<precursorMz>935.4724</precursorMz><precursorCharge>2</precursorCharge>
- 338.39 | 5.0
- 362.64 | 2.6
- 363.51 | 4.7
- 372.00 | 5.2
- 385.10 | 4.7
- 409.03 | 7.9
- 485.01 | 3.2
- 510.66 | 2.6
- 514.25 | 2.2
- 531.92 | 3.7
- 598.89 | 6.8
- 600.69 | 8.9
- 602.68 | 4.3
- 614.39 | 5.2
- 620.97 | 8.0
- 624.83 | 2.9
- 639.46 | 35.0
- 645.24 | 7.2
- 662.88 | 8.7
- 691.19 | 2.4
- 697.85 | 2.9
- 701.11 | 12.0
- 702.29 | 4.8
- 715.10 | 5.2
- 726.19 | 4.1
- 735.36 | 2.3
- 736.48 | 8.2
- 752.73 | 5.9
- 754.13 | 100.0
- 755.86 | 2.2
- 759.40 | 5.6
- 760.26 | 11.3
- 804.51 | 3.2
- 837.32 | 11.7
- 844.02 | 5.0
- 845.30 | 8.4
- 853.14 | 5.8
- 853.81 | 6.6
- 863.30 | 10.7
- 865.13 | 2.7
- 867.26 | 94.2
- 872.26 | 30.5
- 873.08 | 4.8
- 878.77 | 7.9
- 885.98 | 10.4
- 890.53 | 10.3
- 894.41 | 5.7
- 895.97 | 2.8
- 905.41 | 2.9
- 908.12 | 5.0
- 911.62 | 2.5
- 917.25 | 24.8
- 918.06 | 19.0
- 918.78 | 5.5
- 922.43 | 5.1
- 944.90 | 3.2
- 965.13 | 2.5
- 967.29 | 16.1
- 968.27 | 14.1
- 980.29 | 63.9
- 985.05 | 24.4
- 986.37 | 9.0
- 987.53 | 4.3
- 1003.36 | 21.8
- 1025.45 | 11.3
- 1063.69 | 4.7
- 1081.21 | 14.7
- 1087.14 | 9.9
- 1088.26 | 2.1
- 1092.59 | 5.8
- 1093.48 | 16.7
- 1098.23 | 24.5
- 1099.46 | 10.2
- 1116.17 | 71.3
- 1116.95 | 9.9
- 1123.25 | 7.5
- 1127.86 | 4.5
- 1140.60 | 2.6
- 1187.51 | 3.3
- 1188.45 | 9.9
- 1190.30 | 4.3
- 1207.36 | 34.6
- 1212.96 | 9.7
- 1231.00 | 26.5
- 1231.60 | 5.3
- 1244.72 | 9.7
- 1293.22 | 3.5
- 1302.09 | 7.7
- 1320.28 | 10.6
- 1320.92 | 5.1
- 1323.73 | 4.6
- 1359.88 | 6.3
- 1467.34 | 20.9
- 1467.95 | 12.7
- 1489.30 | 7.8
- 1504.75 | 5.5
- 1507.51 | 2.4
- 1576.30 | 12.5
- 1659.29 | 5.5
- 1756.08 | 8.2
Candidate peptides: {"ETATFLNLLLDEM[Oxidation]STR": "firm"}
Mods: oxidation on M13; Elemental formula: C80H132N20O29S; Bond coverage: 8 of 15; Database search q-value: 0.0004; Species: Trichococcus patagoniensis; Neutral mass: 1868.930 Da
Peak identities: y6 at 754.13, y7 at 867.26, b10 at 1116.17, y8 at 980.29, y5 at 639.46, y10 at 1207.36, b8-H2O at 872.26, b9 at 1003.36, y9 at 1093.48, b7-NH3 at 760.26, y11 at 1320.28, b8 at 890.53, b9-NH3 at 986.37, y5-H2O at 620.97, b6-H2O at 645.24, b7-H2O at 759.40, b11 at 1231.60, b8-H2O+i at 873.08, b4-H2O at 385.10, b9-NH3+i at 987.53, b13 at 1507.51

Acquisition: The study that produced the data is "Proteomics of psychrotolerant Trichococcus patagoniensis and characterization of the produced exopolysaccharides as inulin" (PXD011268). The sample material stems from Trichococcus patagoniensis. Recorded for this sample: strain: DSM 18806T; material: cells; treatment: growth at 30 °C; extract: French press lysate, in-gel tryptic digest; fraction: gel slice c. The proteins had been digested by trypsin. Instrument used: LTQ Orbitrap. Fragmentation used: CID. Fragments were measured at unit resolution, so match them within 0.5 m/z.